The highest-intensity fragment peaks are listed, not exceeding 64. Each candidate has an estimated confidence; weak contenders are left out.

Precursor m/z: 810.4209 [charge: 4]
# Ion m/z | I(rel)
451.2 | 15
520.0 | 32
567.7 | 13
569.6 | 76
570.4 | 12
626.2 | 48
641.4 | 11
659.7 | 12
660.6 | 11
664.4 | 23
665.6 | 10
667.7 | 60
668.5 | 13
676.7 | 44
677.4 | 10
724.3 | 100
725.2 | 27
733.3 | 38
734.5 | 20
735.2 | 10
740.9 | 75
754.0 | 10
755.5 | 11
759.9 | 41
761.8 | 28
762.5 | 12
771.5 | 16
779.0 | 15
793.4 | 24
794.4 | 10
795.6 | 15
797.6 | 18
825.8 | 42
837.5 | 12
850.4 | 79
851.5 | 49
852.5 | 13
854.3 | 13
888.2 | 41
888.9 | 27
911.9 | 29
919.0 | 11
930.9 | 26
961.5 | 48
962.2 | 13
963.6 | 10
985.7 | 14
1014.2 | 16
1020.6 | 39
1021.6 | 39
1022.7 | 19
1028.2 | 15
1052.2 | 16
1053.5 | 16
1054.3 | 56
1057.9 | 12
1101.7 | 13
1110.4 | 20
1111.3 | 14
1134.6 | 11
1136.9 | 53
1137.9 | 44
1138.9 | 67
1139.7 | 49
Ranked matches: {"[+229.1629]-SHSTEPGLVLTLGQGDVGQLGLGENVM[+15.9949]ER": 0.99}
Formula: C134[13C]4H229N38[15N]O48S | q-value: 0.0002 | Protein's organism: Homo sapiens | Residues whose order the peaks leave open: S1-E5, P6-L8, G18-L20, N25-V26, M27-R29
Peak labels: [(451.2, "y3"), (520.0, "b8^2+"), (569.6, "b9^2+"), (626.2, "b10^2+"), (664.4, "y5"), (665.6, "y5 13C"), (676.7, "b11^2+"), (733.3, "b12^2+"), (761.8, "b13^2+"), (771.5, "b5"), (793.4, "y6"), (794.4, "y6 13C"), (795.6, "y15^2+"), (825.8, "b14^2+"), (850.4, "y7"), (851.5, "y7 13C"), (854.3, "b15^2+"), (888.2, "y17^2+"), (911.9, "b16^2+"), (961.5, "b17^2+"), (963.6, "y8"), (1020.6, "y9"), (1110.4, "b20^2+"), (1138.9, "b21^2+")]

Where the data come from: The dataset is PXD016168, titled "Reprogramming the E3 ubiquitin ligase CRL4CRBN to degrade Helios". The origin of the sample is Homo sapiens. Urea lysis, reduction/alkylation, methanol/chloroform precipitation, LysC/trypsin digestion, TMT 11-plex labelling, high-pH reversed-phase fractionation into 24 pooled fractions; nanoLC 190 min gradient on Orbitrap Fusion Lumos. Sample conditions: run type: fraction series; strain: Jurkat; material: cells; health: T-cell acute lymphoblastic leukemia cell line; time: 4 hours; tmt channels: vehicle (DMSO) x3, ALV1 1 µM, ALV2 1 µM; fraction: 18. Protease used: trypsin. For these measurements the instrument was Orbitrap Fusion Lumos and fragmentation was done by CID. MS2 resolution: low (0.5 m/z tolerance).